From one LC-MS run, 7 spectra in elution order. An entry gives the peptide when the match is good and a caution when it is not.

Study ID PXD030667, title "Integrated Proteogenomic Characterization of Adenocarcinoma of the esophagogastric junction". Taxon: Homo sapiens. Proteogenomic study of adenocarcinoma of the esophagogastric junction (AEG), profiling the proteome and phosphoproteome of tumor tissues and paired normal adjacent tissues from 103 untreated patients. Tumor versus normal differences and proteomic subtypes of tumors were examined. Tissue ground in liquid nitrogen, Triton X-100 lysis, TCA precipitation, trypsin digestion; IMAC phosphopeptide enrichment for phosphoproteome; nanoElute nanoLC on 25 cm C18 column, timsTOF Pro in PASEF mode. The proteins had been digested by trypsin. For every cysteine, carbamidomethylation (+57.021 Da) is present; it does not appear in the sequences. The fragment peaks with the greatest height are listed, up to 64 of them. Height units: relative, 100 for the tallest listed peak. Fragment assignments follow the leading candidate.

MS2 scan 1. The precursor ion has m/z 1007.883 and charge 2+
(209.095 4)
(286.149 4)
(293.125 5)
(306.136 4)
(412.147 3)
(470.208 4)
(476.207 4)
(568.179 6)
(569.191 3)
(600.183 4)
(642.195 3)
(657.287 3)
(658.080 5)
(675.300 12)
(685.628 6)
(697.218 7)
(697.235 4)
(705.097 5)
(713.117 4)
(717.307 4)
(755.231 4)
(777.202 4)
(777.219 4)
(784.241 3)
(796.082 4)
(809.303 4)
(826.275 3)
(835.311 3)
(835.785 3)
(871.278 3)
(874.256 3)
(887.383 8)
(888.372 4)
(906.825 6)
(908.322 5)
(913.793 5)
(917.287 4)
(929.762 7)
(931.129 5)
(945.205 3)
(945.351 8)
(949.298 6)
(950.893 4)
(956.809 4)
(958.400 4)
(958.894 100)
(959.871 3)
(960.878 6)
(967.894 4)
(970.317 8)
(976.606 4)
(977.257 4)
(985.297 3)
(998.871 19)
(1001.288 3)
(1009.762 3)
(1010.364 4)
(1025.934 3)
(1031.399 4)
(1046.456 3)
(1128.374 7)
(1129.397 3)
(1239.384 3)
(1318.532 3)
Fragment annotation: y7 = 675.300 | y9 +PD = 887.383 | y10 +A = 958.400 | y14 = 1318.532 | b2 +RE = 286.149 | b4 +S[+79.9663]D = 568.179 | b5 +E = 697.218 | b6 +S = 784.241 | b8 +GE = 970.317 | b10 +SA = 1128.374 | y7-H2O = 657.287 | b4-H3PO4 = 470.208 | p-H3PO4^2+ = 958.894 | p-H2O^2+ = 998.871
Rank 1: RES[+79.9663]DESGESAPDEGGEGAR - 90%

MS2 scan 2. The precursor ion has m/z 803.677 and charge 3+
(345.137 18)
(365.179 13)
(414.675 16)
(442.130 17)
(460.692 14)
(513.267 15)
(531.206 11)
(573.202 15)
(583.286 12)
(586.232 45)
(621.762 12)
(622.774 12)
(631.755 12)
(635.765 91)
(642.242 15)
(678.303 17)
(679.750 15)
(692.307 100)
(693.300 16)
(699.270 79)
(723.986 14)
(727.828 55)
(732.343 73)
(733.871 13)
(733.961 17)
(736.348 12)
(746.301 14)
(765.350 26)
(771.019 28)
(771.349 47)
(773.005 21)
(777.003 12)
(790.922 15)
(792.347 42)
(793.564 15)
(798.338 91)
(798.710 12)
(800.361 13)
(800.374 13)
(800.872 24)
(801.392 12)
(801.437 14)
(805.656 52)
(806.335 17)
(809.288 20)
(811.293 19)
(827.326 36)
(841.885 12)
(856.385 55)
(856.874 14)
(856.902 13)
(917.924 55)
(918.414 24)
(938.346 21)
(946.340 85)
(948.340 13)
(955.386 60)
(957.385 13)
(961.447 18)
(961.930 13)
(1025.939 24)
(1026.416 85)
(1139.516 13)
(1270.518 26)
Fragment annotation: y6 = 642.242 | y7 +G = 699.270 | y8 +Q = 827.326 | y9 +Q = 955.386 | y10 +A = 1026.416 | y11 +L = 1139.516 | y14^2+ +PQV = 732.343 | y15^2+ +H = 800.872 | y17^2+ +PH = 917.924 | y18^2+ +S = 961.447 | b7 = 809.288 | b8 +H = 946.340 | b10^2+ +PQ = 586.232 | b11 +V = 1270.518 | b11^2+ = 635.765 | b12^2+ +L = 692.307 | b13^2+ +A = 727.828 | y8-H3PO4^2+ = 365.179 | y9-NH3 = 938.346 | p-H3PO4^3+ = 771.019 | p-H3PO4^3+ iso1 = 771.349
Rank 1: [-17.0265]-QESCSPHHPQVLAQQGSGSS[+79.9663]PK - 65%; alternatively [-17.0265]-QESCSPHHPQVLAQQGSGS[+79.9663]SPK - 20%; alternatively [-17.0265]-QESCSPHHPQVLAQQGS[+79.9663]GSSPK - 10%
The doubt is over which residue is modified.

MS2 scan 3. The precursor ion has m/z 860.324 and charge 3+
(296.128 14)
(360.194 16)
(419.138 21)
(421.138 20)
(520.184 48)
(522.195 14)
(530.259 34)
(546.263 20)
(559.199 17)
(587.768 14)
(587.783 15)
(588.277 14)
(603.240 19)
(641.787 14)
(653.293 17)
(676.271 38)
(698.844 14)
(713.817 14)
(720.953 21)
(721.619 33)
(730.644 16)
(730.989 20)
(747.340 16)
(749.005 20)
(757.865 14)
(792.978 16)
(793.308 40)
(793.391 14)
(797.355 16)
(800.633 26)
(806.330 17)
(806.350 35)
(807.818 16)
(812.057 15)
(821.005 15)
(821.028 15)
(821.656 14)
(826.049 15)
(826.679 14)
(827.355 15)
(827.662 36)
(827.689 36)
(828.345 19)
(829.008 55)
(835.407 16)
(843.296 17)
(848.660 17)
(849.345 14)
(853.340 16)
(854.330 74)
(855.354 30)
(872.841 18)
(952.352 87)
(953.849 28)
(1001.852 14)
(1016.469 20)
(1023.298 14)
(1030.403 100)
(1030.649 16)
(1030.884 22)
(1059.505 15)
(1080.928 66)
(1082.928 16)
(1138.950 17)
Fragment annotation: y9 = 1059.505 | y9^2+ = 530.259 | y10^2+ +D = 587.768 | y16^2+ = 952.352 | y18^2+ +GV = 1030.403 | y19^2+ +T = 1080.928 | y21^3+ +TD = 792.978 | b4 = 419.138 | b5 +T = 520.184 | b7 +GV = 676.271 | b6-H2O = 559.199 | p-H3PO4^3+ = 827.662 | p-H2O^3+ = 854.330 | y21^3+ iso1 = 793.308
Rank 1: SDTDTGVCS[+79.9663]GTDEDPDDKNAPFR - 30%; alternatively SDTDTGVCSGT[+79.9663]DEDPDDKNAPFR - 30%; alternatively other - 40%
The doubt is over which residue is modified.

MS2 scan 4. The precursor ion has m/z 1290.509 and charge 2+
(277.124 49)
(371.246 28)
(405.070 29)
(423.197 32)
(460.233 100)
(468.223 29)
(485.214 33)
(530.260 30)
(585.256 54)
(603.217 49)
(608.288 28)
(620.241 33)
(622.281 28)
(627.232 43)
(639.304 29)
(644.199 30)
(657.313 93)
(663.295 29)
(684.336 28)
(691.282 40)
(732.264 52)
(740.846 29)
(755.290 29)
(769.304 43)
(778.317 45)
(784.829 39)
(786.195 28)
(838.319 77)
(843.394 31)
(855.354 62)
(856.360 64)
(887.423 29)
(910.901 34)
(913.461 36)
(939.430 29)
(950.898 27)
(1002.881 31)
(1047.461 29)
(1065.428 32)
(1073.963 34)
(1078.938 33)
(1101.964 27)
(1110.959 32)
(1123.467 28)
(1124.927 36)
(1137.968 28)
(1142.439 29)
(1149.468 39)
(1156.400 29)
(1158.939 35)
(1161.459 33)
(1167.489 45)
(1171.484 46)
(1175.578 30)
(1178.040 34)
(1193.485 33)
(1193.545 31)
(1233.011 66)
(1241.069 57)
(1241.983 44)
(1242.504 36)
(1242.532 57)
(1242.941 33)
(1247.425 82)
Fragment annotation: y5 = 460.233 | y6 +S[+79.9663] = 627.232 | y7 +Q = 755.290 | y10 +CVQ = 1142.439 | b20^2+ = 1158.939 | y7-H3PO4 = 657.313 | b7-NH3 = 769.304 | b8-H3PO4 = 855.354 | b8-H3PO4 iso1 = 856.360
Rank 1: QGADREES[+79.9663]PMTGVCVQQS[+79.9663]PVASS - 85%; alternatively other - 15%

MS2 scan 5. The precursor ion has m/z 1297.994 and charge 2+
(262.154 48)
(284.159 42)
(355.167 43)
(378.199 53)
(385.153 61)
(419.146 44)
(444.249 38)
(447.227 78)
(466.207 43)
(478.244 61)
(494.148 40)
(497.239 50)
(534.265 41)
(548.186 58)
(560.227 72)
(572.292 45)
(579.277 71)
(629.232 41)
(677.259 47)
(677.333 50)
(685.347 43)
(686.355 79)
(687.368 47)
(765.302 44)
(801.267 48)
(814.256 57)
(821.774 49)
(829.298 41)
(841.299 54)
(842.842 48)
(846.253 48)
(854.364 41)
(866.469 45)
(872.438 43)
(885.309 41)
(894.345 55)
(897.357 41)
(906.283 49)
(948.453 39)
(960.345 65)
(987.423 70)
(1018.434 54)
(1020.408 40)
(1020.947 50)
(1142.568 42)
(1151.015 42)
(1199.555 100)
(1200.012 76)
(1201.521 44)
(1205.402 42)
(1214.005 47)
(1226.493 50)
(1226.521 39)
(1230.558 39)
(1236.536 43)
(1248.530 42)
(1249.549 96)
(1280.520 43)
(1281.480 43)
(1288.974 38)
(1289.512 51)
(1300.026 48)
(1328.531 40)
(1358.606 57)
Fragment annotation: y3 +WNK = 447.227 | y6 +PAA = 686.355 | y5-NH3 = 572.292 | y11-H3PO4 = 1249.549 | b3-NH3 = 385.153 | b5-NH3 = 629.232 | p-H2O^2+ = 1288.974 | p-NH3^2+ = 1289.512
Rank 1: QCLEDSDAGASNEYDSS[+79.9663]PAAWNK - 45%; alternatively QCLEDSDAGASNEYDS[+79.9663]SPAAWNK - 10%; alternatively other - 45%
The doubt is over which residue is modified.

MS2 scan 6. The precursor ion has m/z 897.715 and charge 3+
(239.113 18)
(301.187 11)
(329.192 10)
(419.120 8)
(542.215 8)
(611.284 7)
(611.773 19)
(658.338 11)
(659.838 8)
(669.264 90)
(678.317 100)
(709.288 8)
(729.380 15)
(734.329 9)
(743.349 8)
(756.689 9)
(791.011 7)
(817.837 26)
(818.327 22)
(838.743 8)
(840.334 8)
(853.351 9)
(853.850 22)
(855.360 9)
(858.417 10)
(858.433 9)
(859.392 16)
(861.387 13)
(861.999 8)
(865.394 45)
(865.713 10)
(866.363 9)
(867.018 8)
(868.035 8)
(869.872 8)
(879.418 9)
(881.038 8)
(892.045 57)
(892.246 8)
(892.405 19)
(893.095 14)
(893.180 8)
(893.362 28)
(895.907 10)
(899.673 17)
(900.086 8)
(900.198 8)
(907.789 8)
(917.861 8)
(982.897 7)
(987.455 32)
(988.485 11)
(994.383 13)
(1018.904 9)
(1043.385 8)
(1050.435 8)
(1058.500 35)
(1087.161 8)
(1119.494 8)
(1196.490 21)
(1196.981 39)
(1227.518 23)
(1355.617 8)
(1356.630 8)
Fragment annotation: y3 +GPK = 301.187 | b2 +TH = 239.113 | b5 +TDS = 542.215 | b11^2+ = 669.264 | b14^2+ +PEA = 817.837 | b15^2+ +A = 853.351 | b16^2+ +E = 917.861 | b12-NH3^2+ = 709.288 | p-NH3^3+ = 892.045
Rank 1: THTDSS[+79.9663]EKELEPEAAEEALENGPK - 50%; alternatively T[+79.9663]HTDSSEKELEPEAAEEALENGPK - 20%; alternatively THT[+79.9663]DSSEKELEPEAAEEALENGPK - 10%; alternatively THTDS[+79.9663]SEKELEPEAAEEALENGPK - 10%
The doubt is over which residue is modified.

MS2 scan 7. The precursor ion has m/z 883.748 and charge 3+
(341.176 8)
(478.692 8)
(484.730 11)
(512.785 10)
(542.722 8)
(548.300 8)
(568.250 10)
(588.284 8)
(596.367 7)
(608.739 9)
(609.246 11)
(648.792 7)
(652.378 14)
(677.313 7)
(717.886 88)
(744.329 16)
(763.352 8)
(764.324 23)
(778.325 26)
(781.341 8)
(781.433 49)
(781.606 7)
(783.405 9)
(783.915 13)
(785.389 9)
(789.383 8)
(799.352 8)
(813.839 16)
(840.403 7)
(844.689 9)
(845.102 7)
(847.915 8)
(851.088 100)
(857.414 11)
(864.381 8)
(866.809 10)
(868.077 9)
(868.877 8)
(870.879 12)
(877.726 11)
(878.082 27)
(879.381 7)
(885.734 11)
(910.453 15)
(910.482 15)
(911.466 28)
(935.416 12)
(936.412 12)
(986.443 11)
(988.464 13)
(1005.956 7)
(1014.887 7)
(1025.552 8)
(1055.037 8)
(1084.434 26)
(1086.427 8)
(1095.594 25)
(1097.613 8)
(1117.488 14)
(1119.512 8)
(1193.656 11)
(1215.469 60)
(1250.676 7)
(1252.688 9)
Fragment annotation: y6 = 652.378 | y7 +E = 781.433 | y8 +E = 910.482 | y11 +VAL = 1193.656 | y12 +G = 1250.676 | y14^2+ +PS = 717.886 | y15^2+ +M = 783.405 | y16^2+ +E = 847.915 | b5 = 588.284 | b9 = 1084.434 | b9^2+ = 542.722 | b10 +M = 1215.469 | b14^2+ = 778.325 | b15^2+ +A = 813.839 | b7-H3PO4 = 744.329 | b8-H3PO4 = 857.414 | b9-H3PO4 = 986.443 | b10-H3PO4 = 1117.488 | p-H3PO4^3+ = 851.088 | p-NH3^3+ = 878.082
Rank 1: RQESSSS[+79.9663]LEMPSGVALEEGAHVLR - 30%; alternatively RQES[+79.9663]SSSLEMPSGVALEEGAHVLR - 25%; alternatively RQESSS[+79.9663]SLEMPSGVALEEGAHVLR - 25%; alternatively RQESS[+79.9663]SSLEMPSGVALEEGAHVLR - 20%
The doubt is over which residue is modified.